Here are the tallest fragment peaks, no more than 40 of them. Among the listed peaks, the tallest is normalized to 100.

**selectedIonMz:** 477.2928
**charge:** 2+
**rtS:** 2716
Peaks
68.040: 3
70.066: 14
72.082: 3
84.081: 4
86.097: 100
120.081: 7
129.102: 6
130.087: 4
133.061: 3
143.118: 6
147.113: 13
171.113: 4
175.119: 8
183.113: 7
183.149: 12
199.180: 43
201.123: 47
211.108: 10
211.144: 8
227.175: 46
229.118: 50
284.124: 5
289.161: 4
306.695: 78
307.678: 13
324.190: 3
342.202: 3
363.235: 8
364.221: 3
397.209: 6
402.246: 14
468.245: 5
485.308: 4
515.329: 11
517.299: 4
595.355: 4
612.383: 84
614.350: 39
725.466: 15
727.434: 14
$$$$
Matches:
  EVLPLLNR [99%]
Modifications: none | Formula: C43H76N12O12 | Error: +0.5 ppm | Explained intensity: 79% | Protein: 10 kDa heat shock protein, mitochondrial (PSYICH_LOCUS2647, A0A9P0CJL6) | Residues: 18-25 | Species: Psylliodes chrysocephalus | Precursor neutral mass: 952.571 Da
Peaks accounted for: imm P 70.066, imm V 72.082, imm L/I 86.097, y1 175.119, internal LP-CO 183.149, internal LL-CO 199.180, a2 201.123, b2-H2O 211.108, internal LP 211.144, internal LL 227.175, b2 229.118, y2 289.161, y5^2 306.695, b3-H2O 324.190, b3 342.202, y6^2 363.235, y3 402.246, y4 515.329, y5-NH3 595.355, y5 612.383, y6 725.466

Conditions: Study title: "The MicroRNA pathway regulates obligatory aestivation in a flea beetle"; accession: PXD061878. The specimen is from Psylliodes chrysocephalus. Experimental condition: material: whole body, adult females (pool of 4). Proteins were subjected to digestion with trypsin. Acquisition details: instrument Q Exactive, fragmentation HCD.